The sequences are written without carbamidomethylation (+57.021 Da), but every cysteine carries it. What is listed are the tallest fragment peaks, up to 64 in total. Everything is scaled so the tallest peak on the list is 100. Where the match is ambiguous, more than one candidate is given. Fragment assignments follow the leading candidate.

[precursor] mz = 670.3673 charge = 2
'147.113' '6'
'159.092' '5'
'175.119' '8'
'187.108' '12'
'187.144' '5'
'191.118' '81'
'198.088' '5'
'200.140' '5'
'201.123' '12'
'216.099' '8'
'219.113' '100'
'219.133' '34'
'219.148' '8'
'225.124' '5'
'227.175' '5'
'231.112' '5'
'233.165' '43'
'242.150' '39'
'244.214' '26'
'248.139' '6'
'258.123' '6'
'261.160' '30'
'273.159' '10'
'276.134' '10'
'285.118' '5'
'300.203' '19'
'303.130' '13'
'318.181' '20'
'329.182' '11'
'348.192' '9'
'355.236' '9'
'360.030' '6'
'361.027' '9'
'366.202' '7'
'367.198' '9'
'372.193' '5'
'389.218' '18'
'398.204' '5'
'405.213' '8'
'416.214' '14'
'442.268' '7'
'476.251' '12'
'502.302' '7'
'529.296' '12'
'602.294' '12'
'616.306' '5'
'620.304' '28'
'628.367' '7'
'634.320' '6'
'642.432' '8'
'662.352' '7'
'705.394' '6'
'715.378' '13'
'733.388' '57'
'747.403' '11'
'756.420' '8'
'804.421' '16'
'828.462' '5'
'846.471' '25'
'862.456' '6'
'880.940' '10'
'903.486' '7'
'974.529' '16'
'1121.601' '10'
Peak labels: {"219.133": "y2", "366.202": "y3", "219.113": "b2", "318.181": "b3", "405.213": "b4", "620.304": "b6", "733.388": "b7", "846.471": "b8", "974.529": "b9", "1121.601": "b10", "201.123": "y2-H2O", "348.192": "y3-H2O", "476.251": "y4-H2O", "602.294": "b6-H2O", "715.378": "b7-H2O", "828.462": "b8-H2O", "191.118": "a2", "705.394": "a7", "187.108": "VS internal", "198.088": "SQ-H2O internal", "216.099": "SQ internal", "227.175": "IL internal", "233.165": "FL-CO internal", "242.150": "QI internal", "248.139": "QF-CO internal", "261.160": "FL internal", "276.134": "QF internal", "285.118": "SSQ-H2O internal", "303.130": "SSQ internal", "329.182": "SQI internal", "355.236": "QIL internal", "389.218": "LQF internal", "416.214": "SSQI internal", "442.268": "SQIL internal", "502.302": "ILQF internal"}
Candidates:
#1 AFVSSQILQFLS (confidence 99%)
PTMs: none
Formula: C63H98N14O18
Calculated monoisotopic mass: 1338.7184 Da
Explained intensity: 74%
Cleavages seen: 8 of 11
Measured neutral mass: 1338.720 Da

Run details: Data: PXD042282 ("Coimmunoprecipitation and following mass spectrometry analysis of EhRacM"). The sample was prepared from Entamoeba histolytica HM-1:IMSS. Sample conditions: strain: HM-1:IMSS; material: trophozoites; genotype: empty vector (pEhEx-HA mock); treatment: DSP crosslinking; medium: BIS medium; extract: anti-HA co-immunoprecipitation eluate. Protein digestion was performed with trypsin. Spectrometer: Orbitrap Fusion Lumos.